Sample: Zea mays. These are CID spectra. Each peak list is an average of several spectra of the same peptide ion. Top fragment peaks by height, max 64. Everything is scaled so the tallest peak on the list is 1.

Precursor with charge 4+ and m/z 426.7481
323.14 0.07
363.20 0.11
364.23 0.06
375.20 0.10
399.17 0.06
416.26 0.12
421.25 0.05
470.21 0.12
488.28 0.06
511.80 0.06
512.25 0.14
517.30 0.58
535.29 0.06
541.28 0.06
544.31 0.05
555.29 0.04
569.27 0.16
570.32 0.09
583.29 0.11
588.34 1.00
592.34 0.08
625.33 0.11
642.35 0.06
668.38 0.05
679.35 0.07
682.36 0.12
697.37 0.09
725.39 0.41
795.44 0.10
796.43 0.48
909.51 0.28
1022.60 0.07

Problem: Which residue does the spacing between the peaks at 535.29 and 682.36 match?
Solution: Observed 147.07, residue mass 147.07, matched to phenylalanine (F).

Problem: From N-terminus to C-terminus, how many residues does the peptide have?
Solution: The peptide has 16 residues.

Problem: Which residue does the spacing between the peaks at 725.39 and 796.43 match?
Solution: Gap: 71.04 | Match: alanine (A) | Residue mass: 71.04

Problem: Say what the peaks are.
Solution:
y6 588.34
y5 517.30
y8 796.43
y7 725.39
y9 909.51
int(HNFL) 512.25
int(AHNF) 470.21
b6 682.36
y4 416.26
y7^2+ 363.20
int(NFL) 375.20
b7 795.44
y6-H2O 570.32
int(AHN) 323.14
y10 1022.60
b5 535.29
int(NFLL) 488.28
int(HNF) 399.17
y10^2+ 511.80
y12^2+ 642.35
b4 421.25

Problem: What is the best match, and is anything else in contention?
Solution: IVAHNFLLAHATAVAR
Confidence: 0.99

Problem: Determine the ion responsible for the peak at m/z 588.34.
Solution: The peak at m/z 588.34 belongs to y6, i.e. the last 6 residues (ATAVAR), charge 1+.

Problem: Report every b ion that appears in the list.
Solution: b4, b5, b6 and b7.